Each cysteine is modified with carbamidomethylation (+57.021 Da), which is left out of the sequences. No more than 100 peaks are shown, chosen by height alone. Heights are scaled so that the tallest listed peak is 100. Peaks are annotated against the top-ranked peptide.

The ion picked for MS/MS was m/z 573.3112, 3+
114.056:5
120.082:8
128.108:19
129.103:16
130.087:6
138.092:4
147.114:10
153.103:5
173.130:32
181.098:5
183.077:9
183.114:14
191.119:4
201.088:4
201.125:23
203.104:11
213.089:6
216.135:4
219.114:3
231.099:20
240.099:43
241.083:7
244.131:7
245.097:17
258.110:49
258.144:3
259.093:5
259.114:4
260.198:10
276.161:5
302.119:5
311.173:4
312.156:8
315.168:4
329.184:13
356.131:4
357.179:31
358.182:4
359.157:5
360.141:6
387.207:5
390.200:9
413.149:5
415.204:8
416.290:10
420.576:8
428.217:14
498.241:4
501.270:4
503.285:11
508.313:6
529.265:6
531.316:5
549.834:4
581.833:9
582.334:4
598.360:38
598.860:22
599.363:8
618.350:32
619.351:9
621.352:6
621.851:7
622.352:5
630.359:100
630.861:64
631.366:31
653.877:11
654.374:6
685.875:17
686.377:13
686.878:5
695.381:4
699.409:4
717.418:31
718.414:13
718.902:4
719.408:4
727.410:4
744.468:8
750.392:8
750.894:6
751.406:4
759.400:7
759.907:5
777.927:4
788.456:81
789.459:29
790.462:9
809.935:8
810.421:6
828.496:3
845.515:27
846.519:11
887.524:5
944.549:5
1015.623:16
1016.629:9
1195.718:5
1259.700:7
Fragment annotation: y1 +K (147.114); y3 +NE (390.200); y4 +L (503.285); y6 +LK (744.468); y7 +T (845.515); y9 +GI (1015.623); y9^2 (508.313); y10^2 +M(ox) (581.833); y11^2 +P (630.359); y13^2 +EE (759.400); y14^2 +T (809.935); b2 +VT (201.125); y1-H2O (129.103); y1-NH3 (130.087); y2-H2O (258.144); y7-NH3 (828.496); y10-CH4SO^2 (549.834); y11-CH4SO (1195.718); y11-CH4SO^2 (598.360); y11-H2O^2 (621.352); y11-NH3^2 (621.851); y12-H2O^2 (685.875); y13-H2O^2 (750.392); y14-CH4SO^2 (777.927); b2-H2O (183.114); b3-H2O (312.156); a2 (173.130); internal-PM(ox)G (302.119); internal-LNE (357.179); internal-TEE (360.141); internal-PM(ox)GI (415.204); internal-LNE M+1 (358.182); y10^2 M+1 (582.334); y11-CH4SO^2 M+1 (598.860); y11-CH4SO^2 M+2 (599.363); y11-NH3^2 M+1 (622.352); y11^2 M+1 (630.861); y11^2 M+2 (631.366); y12-H2O^2 M+1 (686.377); y12-H2O^2 M+2 (686.878); y13-H2O^2 M+1 (750.894); y13^2 M+1 (759.907); y7 M+1 (846.519); y9 M+1 (1016.629)
Best hit: VTEEPM(ox)GITLKLNEK - 99%
PTMs: oxidation on M6
Calculated monoisotopic mass: 1716.8968 Da
Precursor error: +8.7 ppm
Bonds covered: 10 of 14
Organism: Homo sapiens
Neutral mass: 1716.912 Da
Order not shown by the fragments: G7-I8, L10-K11, N13-E14

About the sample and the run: The sample was obtained from Homo sapiens. The proteins were cleaved with trypsin. Fragmentation by HCD.